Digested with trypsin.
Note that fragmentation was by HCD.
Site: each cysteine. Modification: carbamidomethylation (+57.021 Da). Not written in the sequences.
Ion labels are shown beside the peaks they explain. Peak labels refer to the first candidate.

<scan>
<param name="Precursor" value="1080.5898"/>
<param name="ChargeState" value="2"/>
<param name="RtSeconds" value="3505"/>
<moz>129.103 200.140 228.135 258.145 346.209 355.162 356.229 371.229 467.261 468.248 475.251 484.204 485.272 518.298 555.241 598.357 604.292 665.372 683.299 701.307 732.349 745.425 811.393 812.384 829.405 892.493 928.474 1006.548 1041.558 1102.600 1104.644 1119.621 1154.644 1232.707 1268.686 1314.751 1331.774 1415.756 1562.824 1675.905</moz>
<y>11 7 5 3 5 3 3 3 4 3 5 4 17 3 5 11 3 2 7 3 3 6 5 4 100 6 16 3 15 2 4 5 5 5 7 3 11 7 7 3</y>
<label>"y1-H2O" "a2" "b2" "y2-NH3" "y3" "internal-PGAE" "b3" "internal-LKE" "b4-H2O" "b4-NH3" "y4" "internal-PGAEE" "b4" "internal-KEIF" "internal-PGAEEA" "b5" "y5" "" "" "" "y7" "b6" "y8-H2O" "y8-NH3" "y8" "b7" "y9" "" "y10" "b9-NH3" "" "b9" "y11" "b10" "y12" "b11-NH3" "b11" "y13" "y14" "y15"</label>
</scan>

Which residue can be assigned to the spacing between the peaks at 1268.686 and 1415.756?
Delta = 147.070; match: phenylalanine (F) (residue mass 147.068).

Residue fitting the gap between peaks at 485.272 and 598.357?
With a residue mass of 113.084, leucine or isoleucine (L/I) matches the gap of 113.085.

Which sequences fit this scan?
NLKEIFFNILVPGAEEAQK, 0.99

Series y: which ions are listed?
y3, y4, y5, y7, y8, y9, y10, y11, y12, y13, y14 and y15.

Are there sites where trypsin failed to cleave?
1: after K3.